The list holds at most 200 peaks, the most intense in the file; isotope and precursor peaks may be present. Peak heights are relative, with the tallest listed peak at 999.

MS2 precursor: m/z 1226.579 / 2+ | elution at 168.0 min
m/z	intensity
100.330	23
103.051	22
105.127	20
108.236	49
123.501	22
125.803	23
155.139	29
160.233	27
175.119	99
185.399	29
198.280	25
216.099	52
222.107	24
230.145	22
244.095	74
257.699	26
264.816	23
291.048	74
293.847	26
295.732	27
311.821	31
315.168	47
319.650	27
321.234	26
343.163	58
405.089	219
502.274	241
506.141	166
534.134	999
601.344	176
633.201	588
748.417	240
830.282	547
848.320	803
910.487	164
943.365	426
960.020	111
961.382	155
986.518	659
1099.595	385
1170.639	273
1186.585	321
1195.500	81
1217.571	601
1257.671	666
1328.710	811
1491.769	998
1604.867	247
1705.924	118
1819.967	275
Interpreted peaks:
* 175.119 = y_1
* 502.274 = y_4
* 601.344 = y_5
* 748.417 = y_6
* 986.518 = y_8
* 1099.595 = y_9
* 1170.639 = y_10
* 1257.671 = y_11
* 1328.710 = y_12
* 1491.769 = y_13
* 1604.867 = y_14
* 1705.924 = y_15
* 1819.967 = y_16
* 910.487 = y_16++
* 960.020 = y_17++
* 291.048 = b_2
* 405.089 = b_3
* 534.134 = b_4
* 633.201 = b_5
* 961.382 = b_8
* 1195.500 = b_10
* 830.282 = b_7-H2O
* 943.365 = b_8-H2O
* 506.141 = a_4
* 1217.571 = p-H2O++
* 216.099 = int NT
* 244.095 = int NE
* 315.168 = int VNT
* 343.163 = int NEV
ID: [+26.0157]-C[+45.9877]DNEVNTLYASALHTFVNNVR
Confidence in the match: good, 85%
Other candidates: none
Mods: an acetaldehyde adduct on the N-terminus and methylthio (MMTS) blocking on C1
Intensity explained: 85%
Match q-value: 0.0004
Protein: FAD_binding_3 domain-containing protein (HPBE_LOCUS4732, A0A183FED7)
Position in protein: 68-88
Order taken from the database: C1-D2, H14-T15, N18-V20

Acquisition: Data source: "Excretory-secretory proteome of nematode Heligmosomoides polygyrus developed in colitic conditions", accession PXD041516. The biological source of the sample is Heligmosomoides polygyrus bakeri. Conditions of this sample: material: excretory-secretory products; time: L4 stage (6 days post infection). Protein digestion was performed with trypsin. Acquisition instrument: LTQ Orbitrap Elite.